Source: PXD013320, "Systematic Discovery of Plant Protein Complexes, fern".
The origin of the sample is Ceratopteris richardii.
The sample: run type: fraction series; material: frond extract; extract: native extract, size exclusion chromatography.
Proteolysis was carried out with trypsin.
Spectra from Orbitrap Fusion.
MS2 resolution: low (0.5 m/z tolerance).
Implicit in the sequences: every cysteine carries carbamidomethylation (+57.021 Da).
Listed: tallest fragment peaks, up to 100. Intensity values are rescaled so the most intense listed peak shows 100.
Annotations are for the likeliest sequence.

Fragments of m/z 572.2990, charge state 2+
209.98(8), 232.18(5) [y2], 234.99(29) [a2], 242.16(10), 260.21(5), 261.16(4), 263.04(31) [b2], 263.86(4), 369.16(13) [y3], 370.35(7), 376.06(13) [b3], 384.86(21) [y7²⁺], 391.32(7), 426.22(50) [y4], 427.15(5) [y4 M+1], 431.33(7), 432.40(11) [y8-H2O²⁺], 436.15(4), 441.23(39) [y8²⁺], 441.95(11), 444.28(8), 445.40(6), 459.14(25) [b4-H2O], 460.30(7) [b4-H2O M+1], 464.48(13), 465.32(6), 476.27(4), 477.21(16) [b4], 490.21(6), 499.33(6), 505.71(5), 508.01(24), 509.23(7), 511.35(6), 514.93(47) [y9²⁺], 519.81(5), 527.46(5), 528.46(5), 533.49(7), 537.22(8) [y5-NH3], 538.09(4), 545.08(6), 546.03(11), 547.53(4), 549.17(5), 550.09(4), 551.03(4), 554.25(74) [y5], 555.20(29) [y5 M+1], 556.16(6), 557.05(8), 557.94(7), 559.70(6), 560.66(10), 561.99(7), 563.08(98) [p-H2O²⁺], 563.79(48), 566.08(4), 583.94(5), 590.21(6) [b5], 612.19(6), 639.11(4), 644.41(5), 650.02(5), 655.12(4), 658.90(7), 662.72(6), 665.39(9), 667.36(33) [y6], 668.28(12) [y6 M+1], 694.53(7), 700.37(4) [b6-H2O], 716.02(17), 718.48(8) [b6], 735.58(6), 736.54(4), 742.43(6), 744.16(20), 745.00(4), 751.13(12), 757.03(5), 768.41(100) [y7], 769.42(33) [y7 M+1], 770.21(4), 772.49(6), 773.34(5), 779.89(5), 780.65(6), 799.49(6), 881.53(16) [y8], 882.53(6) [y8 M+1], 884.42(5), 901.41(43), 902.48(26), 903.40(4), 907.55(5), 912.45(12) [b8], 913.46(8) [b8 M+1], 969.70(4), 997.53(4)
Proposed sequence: DFITLQGHGR, probability 0.99
Chemical formula: C50H78N16O15; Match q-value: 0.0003; Observed mass: 1142.583 Da; Order taken from the database: G9-R10